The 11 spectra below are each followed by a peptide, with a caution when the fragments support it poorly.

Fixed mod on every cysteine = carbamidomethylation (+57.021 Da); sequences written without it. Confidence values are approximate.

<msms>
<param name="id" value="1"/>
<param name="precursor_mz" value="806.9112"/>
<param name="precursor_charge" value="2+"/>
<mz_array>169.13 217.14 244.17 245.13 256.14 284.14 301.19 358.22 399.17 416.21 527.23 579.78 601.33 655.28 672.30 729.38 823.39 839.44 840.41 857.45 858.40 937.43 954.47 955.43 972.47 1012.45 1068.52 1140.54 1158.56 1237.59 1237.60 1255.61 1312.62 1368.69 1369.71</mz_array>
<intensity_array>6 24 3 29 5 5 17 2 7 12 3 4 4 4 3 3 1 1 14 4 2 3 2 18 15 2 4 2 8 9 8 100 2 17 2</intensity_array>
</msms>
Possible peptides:
1. IMLPWDQQGKN[Deamidated]GPK [very high, 99%]
Modifications: deamidation on N11; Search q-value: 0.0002
Annotated peaks: 244.17 (y2), 301.19 (y3), 416.21 (y4), 601.33 (y6), 729.38 (y7), 857.45 (y8), 972.47 (y9), 1158.56 (y10), 579.78 (y10++), 1255.61 (y11), 1368.69 (y12), 245.13 (b2), 358.22 (b3), 1312.62 (b11), 954.47 (y9-H2O), 1140.54 (y10-H2O), 1237.60 (y11-H2O), 217.14 (a2), 256.14 (internal-PW-CO), 284.14 (internal-PW), 399.17 (internal-PWD), 527.23 (internal-PWDQ), 655.28 (internal-PWDQQ)

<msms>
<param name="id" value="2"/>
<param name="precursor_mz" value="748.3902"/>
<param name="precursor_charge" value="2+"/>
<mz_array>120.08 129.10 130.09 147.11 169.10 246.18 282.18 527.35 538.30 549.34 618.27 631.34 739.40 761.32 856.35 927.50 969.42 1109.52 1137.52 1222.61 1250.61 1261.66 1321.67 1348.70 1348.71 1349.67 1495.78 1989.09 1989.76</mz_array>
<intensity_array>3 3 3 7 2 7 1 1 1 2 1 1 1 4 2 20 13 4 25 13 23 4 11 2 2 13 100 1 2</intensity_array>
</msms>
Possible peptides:
1. FSGGNEEILPALVK with a sodium ion in place of a proton (+21.982 Da) (unlocalised) [high, 90%]
Organism: Trichoplusia ni
Annotated peaks: 147.11 (y1), 246.18 (y2), 527.35 (y5), 631.34 (y12++), 1348.71 (y13), 856.35 (b8), 969.42 (b9), 1137.52 (b11), 1250.61 (b12), 1349.67 (b13), 129.10 (y1-H2O), 130.09 (y1-NH3), 1109.52 (a11), 1222.61 (a12), 1321.67 (a13), 1495.78 (prec), 282.18 (internal-LPA), 120.08 (F immonium)

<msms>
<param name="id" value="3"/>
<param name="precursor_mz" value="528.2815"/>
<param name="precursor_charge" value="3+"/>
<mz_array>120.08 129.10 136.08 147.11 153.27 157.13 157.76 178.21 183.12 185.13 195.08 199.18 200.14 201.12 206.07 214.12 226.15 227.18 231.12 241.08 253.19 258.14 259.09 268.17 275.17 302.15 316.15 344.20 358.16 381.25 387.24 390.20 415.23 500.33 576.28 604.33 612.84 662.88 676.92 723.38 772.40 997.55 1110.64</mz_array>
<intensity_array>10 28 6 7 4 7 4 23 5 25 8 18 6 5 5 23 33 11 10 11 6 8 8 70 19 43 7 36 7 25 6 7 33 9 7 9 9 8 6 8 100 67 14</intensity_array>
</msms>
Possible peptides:
1. EEVNLPKPVWDQK selected as M+1 [very high, 99%]
Modifications: none; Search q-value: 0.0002; Organism: Trichoplusia ni
Annotated peaks: 147.11 (y1), 275.17 (y2), 390.20 (y3), 576.28 (y4), 772.40 (y6), 997.55 (y8), 1110.64 (y9), 612.84 (y10++), 259.09 (b2), 358.16 (b3), 129.10 (y1-H2O), 258.14 (y2-NH3), 604.33 (y10-NH3++), 241.08 (b2-H2O), 723.38 (internal-PKPVWD)

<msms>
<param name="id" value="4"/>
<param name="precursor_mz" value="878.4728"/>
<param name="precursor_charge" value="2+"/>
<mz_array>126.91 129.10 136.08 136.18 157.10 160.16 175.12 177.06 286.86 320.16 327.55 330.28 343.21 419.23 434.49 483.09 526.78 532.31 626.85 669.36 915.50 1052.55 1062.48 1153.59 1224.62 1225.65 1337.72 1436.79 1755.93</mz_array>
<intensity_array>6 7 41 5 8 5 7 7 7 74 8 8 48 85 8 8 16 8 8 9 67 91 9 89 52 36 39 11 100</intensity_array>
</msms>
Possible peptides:
1. [Carbamyl]-IYVLATHGLLSSDAPR [moderate, 75%]
Annotated peaks: 175.12 (y1), 343.21 (y3), 915.50 (y9), 1052.55 (y10), 526.78 (y10++), 1153.59 (y11), 1224.62 (y12), 1337.72 (y13), 669.36 (y13++), 1436.79 (y14), 157.10 (b1), 320.16 (b2), 419.23 (b3), 532.31 (b4), 129.10 (a1), 1755.93 (prec), 136.08 (Y immonium)

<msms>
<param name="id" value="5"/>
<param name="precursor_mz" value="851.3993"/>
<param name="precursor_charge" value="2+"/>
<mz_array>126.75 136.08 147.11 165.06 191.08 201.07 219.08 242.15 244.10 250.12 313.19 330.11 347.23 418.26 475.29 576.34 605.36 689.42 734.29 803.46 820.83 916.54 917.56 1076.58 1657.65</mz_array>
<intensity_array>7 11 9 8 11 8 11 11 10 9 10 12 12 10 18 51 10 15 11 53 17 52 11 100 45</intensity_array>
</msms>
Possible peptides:
1. MSENYCLNITGASLK selected as M+1 [moderate, 65%]
2. MSEN[Deamidated]YCLNITGASLK [very low, 20%]
Annotated peaks (top candidate): 147.11 (y1), 347.23 (y3), 418.26 (y4), 475.29 (y5), 576.34 (y6), 689.42 (y7), 803.46 (y8), 916.54 (y9), 1076.58 (y10), 219.08 (b2), 201.07 (b2-H2O), 330.11 (b3-H2O), 191.08 (a2), 136.08 (Y immonium)

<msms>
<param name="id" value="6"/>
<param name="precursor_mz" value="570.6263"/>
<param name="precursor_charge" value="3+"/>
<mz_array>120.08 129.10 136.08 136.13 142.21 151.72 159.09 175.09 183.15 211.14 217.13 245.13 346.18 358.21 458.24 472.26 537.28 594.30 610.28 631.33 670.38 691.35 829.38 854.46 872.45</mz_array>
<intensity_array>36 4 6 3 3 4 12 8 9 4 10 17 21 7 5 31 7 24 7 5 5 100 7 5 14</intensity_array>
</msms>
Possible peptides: no reliable match

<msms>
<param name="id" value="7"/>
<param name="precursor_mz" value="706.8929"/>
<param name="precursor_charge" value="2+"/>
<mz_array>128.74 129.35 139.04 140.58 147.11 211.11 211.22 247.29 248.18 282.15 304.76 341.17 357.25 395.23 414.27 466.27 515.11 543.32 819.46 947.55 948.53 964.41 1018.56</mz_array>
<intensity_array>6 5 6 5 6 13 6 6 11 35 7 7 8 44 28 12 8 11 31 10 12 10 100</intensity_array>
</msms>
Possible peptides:
1. IN[Ammonia-loss]AIAQYLEGPLK [moderate, 75%]
Annotated peaks: 147.11 (y1), 357.25 (y3), 414.27 (y4), 543.32 (y5), 819.46 (y7), 1018.56 (y9), 211.11 (b2), 282.15 (b3), 395.23 (b4), 466.27 (b5)

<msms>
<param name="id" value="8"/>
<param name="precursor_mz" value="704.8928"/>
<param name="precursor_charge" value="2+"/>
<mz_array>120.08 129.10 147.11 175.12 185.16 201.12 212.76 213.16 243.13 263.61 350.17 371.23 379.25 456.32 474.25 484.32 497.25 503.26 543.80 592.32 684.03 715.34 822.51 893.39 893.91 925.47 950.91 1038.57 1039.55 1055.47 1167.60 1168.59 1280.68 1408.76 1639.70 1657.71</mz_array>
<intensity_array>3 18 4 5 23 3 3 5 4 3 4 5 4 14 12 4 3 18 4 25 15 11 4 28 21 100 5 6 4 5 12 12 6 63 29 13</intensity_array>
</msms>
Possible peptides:
1. KIEIPLPN[Deamidated]EQAR [very high, 98%]
Modifications: deamidation on N8; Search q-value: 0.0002
Annotated peaks: 175.12 (y1), 503.26 (y4), 715.34 (y6), 925.47 (y8), 1038.57 (y9), 1167.60 (y10), 1280.68 (y11), 371.23 (b3), 484.32 (b4), 456.32 (a4)

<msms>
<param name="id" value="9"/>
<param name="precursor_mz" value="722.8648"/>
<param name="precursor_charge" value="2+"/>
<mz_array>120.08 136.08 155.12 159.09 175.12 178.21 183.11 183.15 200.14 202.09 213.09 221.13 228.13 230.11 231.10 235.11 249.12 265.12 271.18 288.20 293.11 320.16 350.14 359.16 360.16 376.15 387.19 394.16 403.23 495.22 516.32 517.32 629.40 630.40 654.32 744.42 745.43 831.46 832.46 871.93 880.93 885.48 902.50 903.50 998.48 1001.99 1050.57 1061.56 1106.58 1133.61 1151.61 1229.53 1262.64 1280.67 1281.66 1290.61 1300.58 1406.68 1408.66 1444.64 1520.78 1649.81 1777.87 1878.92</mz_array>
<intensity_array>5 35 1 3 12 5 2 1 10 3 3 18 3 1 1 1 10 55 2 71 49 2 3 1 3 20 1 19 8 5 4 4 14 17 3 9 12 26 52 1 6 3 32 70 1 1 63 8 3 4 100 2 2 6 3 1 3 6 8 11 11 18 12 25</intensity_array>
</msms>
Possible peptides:
1. YETFASDIIDLR selected as M+2 [very high, 99%]
Modifications: none; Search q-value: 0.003; Organism: Trichoplusia ni
Annotated peaks: 175.12 (y1), 288.20 (y2), 403.23 (y3), 516.32 (y4), 629.40 (y5), 744.42 (y6), 831.46 (y7), 902.50 (y8), 293.11 (b2), 394.16 (b3), 271.18 (y2-NH3), 1262.64 (y11-NH3), 376.15 (b3-H2O), 265.12 (a2), 213.09 (internal-ET-H2O), 221.13 (internal-TF-CO), 231.10 (internal-ET), 249.12 (internal-TF), 320.16 (internal-TFA), 120.08 (F immonium), 136.08 (Y immonium), 517.32 (y4 13C), 630.40 (y5 13C), 745.43 (y6 13C), 832.46 (y7 13C), 903.50 (y8 13C)

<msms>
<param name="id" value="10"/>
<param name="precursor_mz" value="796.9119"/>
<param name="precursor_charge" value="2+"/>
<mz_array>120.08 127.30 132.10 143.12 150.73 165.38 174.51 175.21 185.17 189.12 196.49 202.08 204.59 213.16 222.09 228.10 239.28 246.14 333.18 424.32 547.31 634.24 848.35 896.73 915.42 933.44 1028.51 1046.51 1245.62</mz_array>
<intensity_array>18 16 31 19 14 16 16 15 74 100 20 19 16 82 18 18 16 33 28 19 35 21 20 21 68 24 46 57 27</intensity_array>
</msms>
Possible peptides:
1. IVAGFDNESLLTSGGL [high, 90%]
Modifications: none; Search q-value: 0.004; Organism: Trichoplusia ni
Annotated peaks: 132.10 (y1), 189.12 (y2), 246.14 (y3), 333.18 (y4), 547.31 (y6), 213.16 (b2), 933.44 (b9), 1046.51 (b10), 915.42 (b9-H2O), 1028.51 (b10-H2O), 185.17 (a2), 202.08 (internal-SGG), 120.08 (F immonium)

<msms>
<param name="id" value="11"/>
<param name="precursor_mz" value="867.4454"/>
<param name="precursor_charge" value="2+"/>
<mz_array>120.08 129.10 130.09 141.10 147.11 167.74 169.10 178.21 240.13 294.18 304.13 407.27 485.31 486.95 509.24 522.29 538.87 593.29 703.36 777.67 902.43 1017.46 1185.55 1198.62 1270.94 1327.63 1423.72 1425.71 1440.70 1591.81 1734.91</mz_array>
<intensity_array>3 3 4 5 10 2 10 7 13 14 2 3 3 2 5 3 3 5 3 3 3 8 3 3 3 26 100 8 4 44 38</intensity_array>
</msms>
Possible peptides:
1. AAPAPGAGQQLLDDLFK, carrying a sodium ion in place of a proton (+21.982 Da) at an undetermined site [high, 90%]
Organism: Trichoplusia ni
Annotated peaks: 147.11 (y1), 294.18 (y2), 407.27 (y3), 522.29 (y4), 1198.62 (y10), 1423.72 (y13), 1591.81 (y15), 240.13 (b3), 1327.63 (b14), 1440.70 (b15), 129.10 (y1-H2O), 130.09 (y1-NH3), 703.36 (b9-H2O), 141.10 (internal-AP-CO), 169.10 (internal-AP), 120.08 (F immonium)

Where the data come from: The study's record names Spodoptera frugiperda and Trichoplusia ni. Proteins were digested with trypsin. Peaks come from MaxQuant's processed lists, in which most multiply charged fragments are given as 1+.